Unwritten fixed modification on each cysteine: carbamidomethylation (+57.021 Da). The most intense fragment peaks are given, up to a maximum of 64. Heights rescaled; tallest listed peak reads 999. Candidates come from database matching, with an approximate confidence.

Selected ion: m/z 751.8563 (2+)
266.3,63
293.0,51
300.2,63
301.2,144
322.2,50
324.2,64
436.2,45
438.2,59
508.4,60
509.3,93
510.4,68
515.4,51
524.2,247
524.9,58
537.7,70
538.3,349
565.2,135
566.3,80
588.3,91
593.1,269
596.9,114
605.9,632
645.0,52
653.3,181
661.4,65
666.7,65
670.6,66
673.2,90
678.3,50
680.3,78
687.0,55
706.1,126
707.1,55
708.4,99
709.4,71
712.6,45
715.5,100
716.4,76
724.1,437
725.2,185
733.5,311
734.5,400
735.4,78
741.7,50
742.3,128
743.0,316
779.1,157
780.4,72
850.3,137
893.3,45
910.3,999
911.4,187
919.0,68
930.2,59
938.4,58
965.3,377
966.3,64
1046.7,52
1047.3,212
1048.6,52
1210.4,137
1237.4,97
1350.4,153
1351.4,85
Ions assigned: 266.3 -> y2 +IK[Label:13C(6)]; 538.3 -> y5 +GTN; 653.3 -> y6 +D; 724.1 -> y7 +A; 910.3 -> y8 +W; 1047.3 -> y9 +H; 524.2 -> y9^2; 1210.4 -> y10 +Y; 605.9 -> y10^2; 293.0 -> b2 +YE; 593.1 -> b4 +YH; 779.1 -> b5 +W; 850.3 -> b6 +A; 965.3 -> b7 +D; 1237.4 -> b10 +GTN; 1350.4 -> b11 +I; 706.1 -> y7-H2O; 893.3 -> y8-NH3; 596.9 -> y10-H2O^2; 438.2 -> b3-H2O; 565.2 -> a4; 743.0 -> parent-H2O^2; 707.1 -> y7-H2O isotope; 725.2 -> y7 isotope; 911.4 -> y8 isotope; 966.3 -> b7 isotope; 1351.4 -> b11 isotope
Peptide call: YEYHWADGTNIK[Label:13C(6)], probability 99%
Modifications: a heavy SILAC label on K12
Monoisotopic mass: 1501.6933 Da
Bond coverage: 8 of 11

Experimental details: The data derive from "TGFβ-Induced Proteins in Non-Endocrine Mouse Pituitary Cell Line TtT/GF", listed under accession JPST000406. Organism(s): Mus musculus. The sample: strain: TtT/GF; material: cultured cells; silac mix: vehicle (light) and SB431542 TGFβ receptor I inhibitor (heavy); fraction: fraction 8. Proteolysis was carried out with trypsin. Spectra were acquired on LTQ Orbitrap. Fragments were measured at unit resolution, so match them within 0.5 m/z.